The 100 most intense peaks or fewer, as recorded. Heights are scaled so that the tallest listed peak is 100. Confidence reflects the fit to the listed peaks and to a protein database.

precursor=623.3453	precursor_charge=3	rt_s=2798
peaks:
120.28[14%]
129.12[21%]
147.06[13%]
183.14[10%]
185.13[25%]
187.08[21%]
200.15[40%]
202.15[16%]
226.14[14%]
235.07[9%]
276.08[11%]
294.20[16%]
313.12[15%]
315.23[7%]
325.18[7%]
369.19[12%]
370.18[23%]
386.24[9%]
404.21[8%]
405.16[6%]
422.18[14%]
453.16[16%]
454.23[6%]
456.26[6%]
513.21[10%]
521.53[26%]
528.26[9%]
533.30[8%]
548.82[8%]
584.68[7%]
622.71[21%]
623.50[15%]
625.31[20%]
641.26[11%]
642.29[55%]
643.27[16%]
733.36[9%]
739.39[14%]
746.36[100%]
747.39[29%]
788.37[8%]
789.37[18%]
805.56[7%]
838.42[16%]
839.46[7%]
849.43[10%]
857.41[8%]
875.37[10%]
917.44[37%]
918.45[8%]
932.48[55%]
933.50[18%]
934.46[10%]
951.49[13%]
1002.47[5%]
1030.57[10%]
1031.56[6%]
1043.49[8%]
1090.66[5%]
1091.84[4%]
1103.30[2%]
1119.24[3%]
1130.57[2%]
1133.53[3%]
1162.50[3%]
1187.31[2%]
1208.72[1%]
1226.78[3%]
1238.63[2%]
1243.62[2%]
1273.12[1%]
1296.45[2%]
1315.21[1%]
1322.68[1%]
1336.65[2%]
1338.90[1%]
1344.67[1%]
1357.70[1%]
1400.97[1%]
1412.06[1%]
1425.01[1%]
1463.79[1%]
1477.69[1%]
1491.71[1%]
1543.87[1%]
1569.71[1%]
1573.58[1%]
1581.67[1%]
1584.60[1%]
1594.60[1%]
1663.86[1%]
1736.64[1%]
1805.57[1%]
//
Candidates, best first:
* RVLSGEFQIVNPHLMK: 0.99
Mods: none
Theoretical neutral mass: 1867.0138 Da
Precursor error: +0.1 ppm
Share of listed intensity explained: 30%
Neutral mass: 1867.014 Da
Order not shown by the fragments: R1-L3, H13-M15
What each peak is:
* 147.06 = y1+
* 528.26 = y4+
* 739.39 = y6+
* 370.18 = y6++
* 838.42 = y7+
* 951.49 = y8+
* 1226.78 = y10+
* 369.19 = b3+
* 185.13 = b3++
* 456.26 = b4+
* 513.21 = b5+
* 642.29 = b6+
* 789.37 = b7+
* 917.44 = b8+
* 1030.57 = b9+
* 1243.62 = b11+
* 643.27 = b6+ M+1
* 839.46 = y7+ M+1
* 918.45 = b8+ M+1
* 1031.56 = b9+ M+1

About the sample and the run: Species sampled: Xenopus laevis. Sample details: material: egg extract; extract: biotinylated H3.3 N-terminal tail peptide pull-down, streptavidin beads. Proteins were digested with trypsin. Mass spectrometer Orbitrap Fusion, fragmentation HCD. Low-resolution MS/MS; allow 0.5 m/z on fragment masses.